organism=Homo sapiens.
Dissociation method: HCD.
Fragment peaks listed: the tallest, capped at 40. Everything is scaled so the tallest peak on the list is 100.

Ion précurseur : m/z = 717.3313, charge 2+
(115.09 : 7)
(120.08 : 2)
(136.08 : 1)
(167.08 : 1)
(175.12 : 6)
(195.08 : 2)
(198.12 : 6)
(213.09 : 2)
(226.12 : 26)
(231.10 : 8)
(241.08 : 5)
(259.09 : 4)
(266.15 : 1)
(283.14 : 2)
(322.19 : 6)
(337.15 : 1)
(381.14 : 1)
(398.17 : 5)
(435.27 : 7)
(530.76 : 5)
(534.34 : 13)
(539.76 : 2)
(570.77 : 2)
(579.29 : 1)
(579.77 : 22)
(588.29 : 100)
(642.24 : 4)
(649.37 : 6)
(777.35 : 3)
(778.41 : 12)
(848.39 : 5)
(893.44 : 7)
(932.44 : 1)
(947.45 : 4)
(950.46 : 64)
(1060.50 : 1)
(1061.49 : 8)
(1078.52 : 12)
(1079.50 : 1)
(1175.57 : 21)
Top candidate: EEPQGDEDVLFR [99%]
Modified residues: none | Precursor mass error: +0.7 ppm | Cleavages seen: 10 of 11 | Neutral mass: 1432.648 Da
Fragment annotation: 175.12 y1 | 322.19 y2 | 435.27 y3 | 534.34 y4 | 649.37 y5 | 778.41 y6 | 893.44 y7 | 950.46 y8 | 1078.52 y9 | 539.76 y9^2 | 1175.57 y10 | 588.29 y10^2 | 259.09 b2 | 932.44 y8-18 | 1060.50 y9-18 | 1061.49 y9-17 | 530.76 y9-18^2 | 579.29 y10-18^2 | 579.77 y10-17^2 | 241.08 b2-18 | 231.10 a2 | 198.12 internal PQ-28 | 226.12 internal PQ | 283.14 internal PQG | 398.17 internal PQGD | 642.24 internal PQGDED | 120.08 immonium F